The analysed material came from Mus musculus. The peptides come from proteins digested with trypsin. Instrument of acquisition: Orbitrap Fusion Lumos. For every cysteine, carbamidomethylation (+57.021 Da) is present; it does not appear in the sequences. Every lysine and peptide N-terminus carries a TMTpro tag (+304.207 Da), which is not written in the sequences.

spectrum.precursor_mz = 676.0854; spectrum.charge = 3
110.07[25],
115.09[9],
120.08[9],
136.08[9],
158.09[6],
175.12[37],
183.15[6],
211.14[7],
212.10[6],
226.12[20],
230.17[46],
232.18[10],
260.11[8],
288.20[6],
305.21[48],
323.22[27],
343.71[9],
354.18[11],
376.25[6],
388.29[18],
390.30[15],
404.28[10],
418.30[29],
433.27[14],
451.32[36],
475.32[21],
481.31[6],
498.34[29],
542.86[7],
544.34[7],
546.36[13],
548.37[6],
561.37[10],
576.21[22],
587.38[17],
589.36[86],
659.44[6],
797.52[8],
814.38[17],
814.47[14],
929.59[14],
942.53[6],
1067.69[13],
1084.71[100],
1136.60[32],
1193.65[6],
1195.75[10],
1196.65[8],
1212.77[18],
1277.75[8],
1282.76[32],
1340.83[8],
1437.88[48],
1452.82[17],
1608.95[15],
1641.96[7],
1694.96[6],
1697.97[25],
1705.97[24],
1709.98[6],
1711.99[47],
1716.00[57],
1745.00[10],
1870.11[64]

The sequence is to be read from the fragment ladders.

A neutral mass of 2025.234 Da follows from the precursor at m/z 676.0854 with charge 3+.

y ladder from the C-terminus, baseline water + proton = 19.018:
y1 175.12: +156.10 = R
y2 288.20: +113.08 = L/I
y4 498.34: +210.14 = perhaps L/I + P (order unknown)
y(n) 1084.71: +586.37 = an open gap
y(n) 1212.77: +128.06 = Q
y(n) 1340.83: +128.06 = Q
y(n) 1437.88: +97.05 = P
y(n) 1608.95: +171.07 = perhaps G + N (order unknown)
What remains between the final y ion and the whole peptide (MH+)? 417.29 = L/I with the terminal +304.21

b ladder, read from the N-terminal end, beginning with a proton (1.007):
b1 418.30: +417.29 = L/I with the terminal +304.21
b2 475.32: +57.02 = G
b3 589.36: +114.04 = N
b5 814.47: +225.11 = perhaps P + Q (order unknown)
b6 942.53: +128.06 = Q

What the steps support is LGNPQQ[gap 586.37][gap 210.14]LR; they leave the rest open. Leu and Ile weigh the same, so both are written L.

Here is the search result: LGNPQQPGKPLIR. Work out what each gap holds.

586.37 = PGK[+304.2071] (calculated 586.376)
210.14 = PL (calculated 210.137)
Its calculated mass is 2025.234 Da, and the precursor gives 2025.234.

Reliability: 99%
Fragment assignments: 1084.71 -> y7, 589.36 -> b3, 1437.88 -> y10, 305.21 -> tag ion, 175.12 -> y1, 498.34 -> y4, 418.30 -> b1, 475.32 -> b2, 1212.77 -> y8, 587.38 -> int PGK, 1608.95 -> y12, 390.30 -> a1, 814.47 -> b5, 1067.69 -> y7-NH3, 354.18 -> int PQQ, 1195.75 -> y8-NH3, 561.37 -> a3, 1340.83 -> y9, 797.52 -> int PGKPL, 542.86 -> y7^2+, 288.20 -> y2, 942.53 -> b6, 158.09 -> y1-NH3, 481.31 -> y4-NH3